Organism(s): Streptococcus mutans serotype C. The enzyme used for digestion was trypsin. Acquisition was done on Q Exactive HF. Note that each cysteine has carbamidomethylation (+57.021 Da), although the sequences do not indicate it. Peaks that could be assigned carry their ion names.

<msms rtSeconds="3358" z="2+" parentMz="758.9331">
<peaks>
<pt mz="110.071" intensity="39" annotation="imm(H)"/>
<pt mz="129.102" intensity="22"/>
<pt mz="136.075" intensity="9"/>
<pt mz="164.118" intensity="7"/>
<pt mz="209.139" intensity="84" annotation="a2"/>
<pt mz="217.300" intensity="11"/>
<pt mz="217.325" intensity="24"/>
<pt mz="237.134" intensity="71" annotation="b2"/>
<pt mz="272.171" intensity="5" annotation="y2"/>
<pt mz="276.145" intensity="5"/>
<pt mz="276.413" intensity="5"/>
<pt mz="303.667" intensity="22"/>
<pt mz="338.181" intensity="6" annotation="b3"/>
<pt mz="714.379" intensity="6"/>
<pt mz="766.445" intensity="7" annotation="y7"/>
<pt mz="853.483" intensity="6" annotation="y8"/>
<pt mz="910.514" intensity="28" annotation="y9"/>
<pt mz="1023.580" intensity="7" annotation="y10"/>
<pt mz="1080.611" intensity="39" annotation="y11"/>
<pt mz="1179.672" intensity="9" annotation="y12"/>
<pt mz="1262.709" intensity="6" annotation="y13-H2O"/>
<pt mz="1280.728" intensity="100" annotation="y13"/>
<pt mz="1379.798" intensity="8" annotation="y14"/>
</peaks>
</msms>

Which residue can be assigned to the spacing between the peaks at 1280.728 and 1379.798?
Taking the difference yields 99.070, in agreement with valine (V), residue mass 99.068.

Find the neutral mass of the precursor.
Take the m/z, subtract 1.00728, multiply what remains by 2, and you get 1515.852 Da.

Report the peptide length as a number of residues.
The peptide has 15 residues.

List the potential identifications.
HVTVGLGSPINGIPR (high)